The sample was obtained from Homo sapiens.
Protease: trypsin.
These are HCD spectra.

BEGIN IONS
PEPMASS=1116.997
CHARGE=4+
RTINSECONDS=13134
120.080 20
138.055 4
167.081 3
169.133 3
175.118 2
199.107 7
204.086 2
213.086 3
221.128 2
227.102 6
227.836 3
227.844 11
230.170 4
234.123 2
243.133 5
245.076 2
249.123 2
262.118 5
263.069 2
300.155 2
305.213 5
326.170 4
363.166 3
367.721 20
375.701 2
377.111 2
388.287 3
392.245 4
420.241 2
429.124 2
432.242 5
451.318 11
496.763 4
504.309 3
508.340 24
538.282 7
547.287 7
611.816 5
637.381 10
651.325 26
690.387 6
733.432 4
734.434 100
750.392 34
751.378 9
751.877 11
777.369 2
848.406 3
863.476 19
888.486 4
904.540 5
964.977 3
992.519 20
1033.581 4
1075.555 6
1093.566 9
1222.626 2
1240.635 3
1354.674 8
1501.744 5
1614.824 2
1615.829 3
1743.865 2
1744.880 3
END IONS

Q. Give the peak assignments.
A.
ion	m/z
y1	451.32
y2	508.34
y3	637.38
y4	734.43
y4++	367.72
y6	904.54
y7	1033.58
b1	392.25
b4	651.33
b5	750.39
b6	863.48
b7	992.52
b8	1093.57
b9	1240.64
b10	1354.67
b11	1501.74
b12	1614.82
b13	1743.87
b8-H2O	1075.56
b9-H2O	1222.63
int(PE-CO)	199.11
int(TF-CO)	221.13
int(PE)	227.10
int(FN-CO)	234.12
int(LE)	243.13
int(DE)	245.08
int(TF)	249.12
int(FN)	262.12
int(DM[+15.9949])	263.07
int(IEG)	300.16
int(TFN)	363.17
int(NDM[+15.9949])	377.11
immonium F	120.08
cleaved tag	305.21
b12 M+1	1615.83
b13 M+1	1744.88

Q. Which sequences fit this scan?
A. [+304.2071]-SSGDVLETFNFLENADDS[+79.9663]DEDEENDM[+15.9949]IEGIPEGK[+304.2071], confident